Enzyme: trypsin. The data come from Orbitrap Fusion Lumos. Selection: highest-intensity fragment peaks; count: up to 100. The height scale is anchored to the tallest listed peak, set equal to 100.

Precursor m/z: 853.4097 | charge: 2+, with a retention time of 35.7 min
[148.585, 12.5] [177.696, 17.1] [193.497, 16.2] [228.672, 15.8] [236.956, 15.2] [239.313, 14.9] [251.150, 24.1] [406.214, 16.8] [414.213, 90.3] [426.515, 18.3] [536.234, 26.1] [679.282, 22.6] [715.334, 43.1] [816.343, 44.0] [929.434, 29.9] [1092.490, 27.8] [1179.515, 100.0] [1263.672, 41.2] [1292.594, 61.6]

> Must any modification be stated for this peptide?
Yes, carbamidomethylation on C10.

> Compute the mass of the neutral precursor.
1704.805 Da = 2 × (m/z − 1.00728).

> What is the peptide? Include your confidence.
IYHLSYLHNC(+57.02)ETR
Confidence in the match: 0.99
Other contenders: none in contention

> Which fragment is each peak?
| m/z | ion |
|---|---|
| 679.282 | y5 |
| 816.343 | y6 |
| 929.434 | y7 |
| 1092.490 | y8 |
| 1179.515 | y9 |
| 1292.594 | y10 |
| 715.334 | y11(2+) |
| 414.213 | b3 |
| 251.150 | int. HL |

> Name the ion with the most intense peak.
Ion y9 is the peak at m/z 1179.515: the last 9 residues (SYLHNCETR), charge 1+.

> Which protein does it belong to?
Rod cGMP-specific 3',5'-cyclic phosphodiesterase subunit beta (PDE6B, P35913), residues 222 to 234.